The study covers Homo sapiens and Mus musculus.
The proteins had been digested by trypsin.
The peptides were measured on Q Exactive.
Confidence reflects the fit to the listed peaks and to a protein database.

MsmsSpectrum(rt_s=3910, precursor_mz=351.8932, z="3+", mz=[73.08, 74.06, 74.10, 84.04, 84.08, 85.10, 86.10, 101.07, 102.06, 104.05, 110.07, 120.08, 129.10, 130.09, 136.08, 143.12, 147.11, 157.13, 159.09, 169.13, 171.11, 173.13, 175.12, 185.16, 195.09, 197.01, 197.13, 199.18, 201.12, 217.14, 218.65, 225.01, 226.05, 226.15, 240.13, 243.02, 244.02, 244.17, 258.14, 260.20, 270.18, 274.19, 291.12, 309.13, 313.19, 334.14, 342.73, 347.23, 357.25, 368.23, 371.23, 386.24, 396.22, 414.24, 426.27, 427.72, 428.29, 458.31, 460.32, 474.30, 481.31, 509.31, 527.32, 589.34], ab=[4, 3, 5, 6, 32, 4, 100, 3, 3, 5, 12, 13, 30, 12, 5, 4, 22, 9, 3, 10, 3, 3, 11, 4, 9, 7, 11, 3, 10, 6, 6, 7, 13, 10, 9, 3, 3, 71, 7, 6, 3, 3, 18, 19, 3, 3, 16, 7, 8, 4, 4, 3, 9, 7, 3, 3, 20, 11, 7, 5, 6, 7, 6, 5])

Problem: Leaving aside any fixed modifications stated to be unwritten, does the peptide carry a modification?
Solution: The answer is no.

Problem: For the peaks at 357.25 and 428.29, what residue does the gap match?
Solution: A difference of 71.04 is observed; it matches alanine (A), residue mass 71.04.

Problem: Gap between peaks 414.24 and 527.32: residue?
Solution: The interval measures 113.08 and matches leucine or isoleucine (L/I), residue mass 113.08.

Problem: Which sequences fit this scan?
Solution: EKGVLVALPK (99%)

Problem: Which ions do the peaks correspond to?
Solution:
86.10	imm. L/I
244.17	y2
84.08	imm. K-NH3
129.10	y1-H2O
147.11	y1
428.29	y4
130.09	y1-NH3
226.15	y2-H2O
240.13	b2-H2O
396.22	b4-H2O
357.25	y3
509.31	b5-H2O
258.14	b2
414.24	b4
84.04	imm. E-H2O
527.32	b5
143.12	internal VA-CO
102.06	a1
171.11	internal VA
74.06	y1²⁺
270.18	internal GVL
386.24	a4